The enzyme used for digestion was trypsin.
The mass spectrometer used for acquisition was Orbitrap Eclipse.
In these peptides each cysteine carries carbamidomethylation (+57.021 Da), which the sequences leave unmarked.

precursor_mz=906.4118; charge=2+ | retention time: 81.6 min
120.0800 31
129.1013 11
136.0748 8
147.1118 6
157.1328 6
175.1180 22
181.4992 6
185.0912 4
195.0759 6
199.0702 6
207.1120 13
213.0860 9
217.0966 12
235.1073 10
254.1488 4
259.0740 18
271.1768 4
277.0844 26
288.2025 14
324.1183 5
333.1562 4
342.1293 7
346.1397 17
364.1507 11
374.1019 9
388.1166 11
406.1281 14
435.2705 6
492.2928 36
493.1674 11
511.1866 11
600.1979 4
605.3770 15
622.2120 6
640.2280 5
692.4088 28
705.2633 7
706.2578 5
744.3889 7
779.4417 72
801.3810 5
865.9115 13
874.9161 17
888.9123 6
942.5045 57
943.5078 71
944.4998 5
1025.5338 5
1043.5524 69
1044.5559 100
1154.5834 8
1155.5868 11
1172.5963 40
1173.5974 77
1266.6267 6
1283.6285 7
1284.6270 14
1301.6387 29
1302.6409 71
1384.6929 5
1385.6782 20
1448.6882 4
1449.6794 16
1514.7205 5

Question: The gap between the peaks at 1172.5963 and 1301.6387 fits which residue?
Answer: Difference 129.0424, in line with glutamate (E) (residue mass 129.0426).

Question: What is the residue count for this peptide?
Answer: Its length is 15 residues.

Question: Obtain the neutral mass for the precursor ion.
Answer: Using (m/z − 1.00728) × 2, the mass is 1810.809 Da.

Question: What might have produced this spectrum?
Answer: FSEM[Oxidation]EETYSSLGFLR
Probability: 0.99

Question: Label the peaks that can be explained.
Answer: 120.08 [F immonium]; 136.07 [Y immonium]; 175.12 [y1]; 207.11 [a2]; 217.10 [b2-18]; 235.11 [b2]; 259.07 [internal-EM[Oxidation]-18]; 271.18 [y2-17]; 277.08 [internal-EM[Oxidation]]; 288.20 [y2]; 346.14 [b3-18]; 364.15 [b3]; 388.12 [internal-EM[Oxidation]E-18]; 406.13 [internal-EM[Oxidation]E]; 435.27 [y3]; 492.29 [y4]; 511.19 [b4]; 605.38 [y5]; 622.21 [b5-18]; 640.23 [b5]; 692.41 [y6]; 779.44 [y7]; 942.50 [y8]; 1025.53 [y9-18]; 1043.55 [y9]; 1154.58 [y10-18]; 1172.60 [y10]; 1283.63 [y11-18]; 1301.64 [y11]

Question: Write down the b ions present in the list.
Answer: b2, b3, b4 and b5.

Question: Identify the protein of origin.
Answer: peptidylprolyl isomerase (KIW84_020261, A0A9D5B8B1, Pisum sativum), residues 184 to 198.

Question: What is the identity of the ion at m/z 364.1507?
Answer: m/z 364.1507 = b3; the first 3 residues (FSE), charge 1+.